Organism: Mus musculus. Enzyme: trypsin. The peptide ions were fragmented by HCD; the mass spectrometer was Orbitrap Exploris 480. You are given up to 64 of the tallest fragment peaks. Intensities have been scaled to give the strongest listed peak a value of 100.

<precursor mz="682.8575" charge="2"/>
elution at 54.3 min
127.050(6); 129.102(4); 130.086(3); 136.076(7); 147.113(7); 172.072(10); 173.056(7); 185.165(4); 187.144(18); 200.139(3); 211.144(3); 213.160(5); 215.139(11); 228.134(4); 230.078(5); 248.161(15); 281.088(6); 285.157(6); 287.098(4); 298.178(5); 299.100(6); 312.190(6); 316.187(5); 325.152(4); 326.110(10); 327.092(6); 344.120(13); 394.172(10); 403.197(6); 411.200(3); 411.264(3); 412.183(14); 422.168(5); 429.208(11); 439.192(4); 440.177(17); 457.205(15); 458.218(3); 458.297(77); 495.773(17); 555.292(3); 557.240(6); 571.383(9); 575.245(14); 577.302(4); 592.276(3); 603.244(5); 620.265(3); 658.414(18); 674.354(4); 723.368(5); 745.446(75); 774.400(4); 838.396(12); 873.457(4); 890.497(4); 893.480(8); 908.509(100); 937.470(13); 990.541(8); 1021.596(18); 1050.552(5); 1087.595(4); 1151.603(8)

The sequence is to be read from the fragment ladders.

The precursor, m/z 682.8575 with charge state 2+, has neutral mass 1363.700 Da.

y series, C-terminal residue first, counted from water plus a proton (19.018):
y1 147.113: +128.095 = K
y2 248.161: +101.048 = T
y4 458.297: +210.136 = possibly L/I + P (order not shown)
y5 571.383: +113.086 = L/I
y6 658.414: +87.031 = S
y7 745.446: +87.032 = S
y8 908.509: +163.063 = Y
y9 1021.596: +113.087 = L/I
The last y ion falls 343.11 short of MH+, which corresponds to a gap, left open

b ladder (N-terminus first), start = proton (1.007):
b2 173.056: +172.049 = possibly D + G (order not shown)
b3 230.078: +57.022 = G
b4 344.120: +114.042 = N
b5 457.205: +113.085 = L/I
b6 620.265: +163.060 = Y

The steps fix [gap 172.049]GNLYSSL[gap 210.136]TK, where a mass stands for residues that they leave open. L stands for leucine or isoleucine, which have the same mass.

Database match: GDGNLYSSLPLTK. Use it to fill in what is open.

GD weighs 172.048, for the gap of 172.049.
PL weighs 210.137, for the gap of 210.136.
Total: 1363.698 Da calculated, 1363.700 Da from the precursor.

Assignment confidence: confident, 99%
Labelled peaks: 908.509 [y8], 458.297 [y4], 745.446 [y7], 1021.596 [y9], 658.414 [y6], 440.177 [b5-NH3], 457.205 [b5], 248.161 [y2], 344.120 [b4], 429.208 [a5], 326.110 [b4-H2O], 172.072 [internal GN], 571.383 [y5], 136.076 [Imm-Y], 147.113 [y1], 173.056 [b2], 312.190 [internal PLT], 327.092 [b4-NH3], 285.157 [internal GNL], 603.244 [b6-NH3], 298.178 [internal SLP], 230.078 [b3], 129.102 [y1-H2O], 287.098 [internal DGN], 439.192 [b5-H2O], 890.497 [y8-H2O], 228.134 [internal NL], 130.086 [y1-NH3], 592.276 [a6], 211.144 [internal LP], 200.139 [internal NL-CO], 620.265 [b6]
Looks chimeric with: TLTIVDTGIGM(ox)TK (2+), giving 215.139 [b2], 316.187 [b3], 723.368 [y7], 838.396 [y8], 937.470 [y9], 1050.552 [y10], 1151.603 [y11]